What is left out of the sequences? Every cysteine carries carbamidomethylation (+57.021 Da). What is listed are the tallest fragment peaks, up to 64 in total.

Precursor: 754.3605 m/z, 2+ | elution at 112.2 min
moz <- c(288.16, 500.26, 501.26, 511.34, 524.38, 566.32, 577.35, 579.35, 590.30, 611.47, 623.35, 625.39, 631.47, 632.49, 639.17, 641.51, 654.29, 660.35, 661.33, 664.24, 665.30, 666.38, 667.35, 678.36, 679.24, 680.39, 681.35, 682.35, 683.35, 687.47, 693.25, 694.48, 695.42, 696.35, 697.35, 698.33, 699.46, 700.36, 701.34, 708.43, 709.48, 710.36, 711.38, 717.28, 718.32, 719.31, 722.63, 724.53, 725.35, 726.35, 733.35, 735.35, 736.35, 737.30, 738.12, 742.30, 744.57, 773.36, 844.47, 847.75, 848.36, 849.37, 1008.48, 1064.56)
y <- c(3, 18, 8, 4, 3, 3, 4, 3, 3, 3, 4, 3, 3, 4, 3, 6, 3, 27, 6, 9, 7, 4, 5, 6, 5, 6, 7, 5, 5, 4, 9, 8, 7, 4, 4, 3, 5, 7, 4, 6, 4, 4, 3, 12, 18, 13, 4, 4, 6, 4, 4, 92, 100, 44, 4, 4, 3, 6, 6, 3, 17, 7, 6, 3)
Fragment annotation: 288.16 (y2) | 500.26 (y4) | 660.35 (y5) | 773.36 (y6) | 844.47 (y7) | 501.26 (b4) | 664.24 (b5) | 735.35 (b6) | 848.36 (b7) | 1008.48 (b8) | 717.28 (b6-H2O) | 718.32 (b6-NH3) | 661.33 (y5 M+1) | 849.37 (b7 M+1)
Leading candidate: [+27.9949]-TIEEYAICPDLR, very likely
Elemental formula: C65H102N16O23S; Calculated mass: 1506.7024 Da; Precursor error: +2.7 ppm; Taxon: Homo sapiens; Observed mass: 1506.706 Da; Residues the ladder does not order: T1-E4, P9-D10, L11-R12

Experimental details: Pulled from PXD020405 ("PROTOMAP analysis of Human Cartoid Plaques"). This sample is of Homo sapiens origin. Sample conditions: material: carotid atherosclerotic plaque tissue; clinical group: carotid atherosclerosis; method: SDS-PAGE in-gel tryptic digest, label-free LC-MS/MS; fraction: gel band 9. Enzyme: trypsin. The experiment used CID for fragmentation. MS2 resolution: low (0.5 m/z tolerance).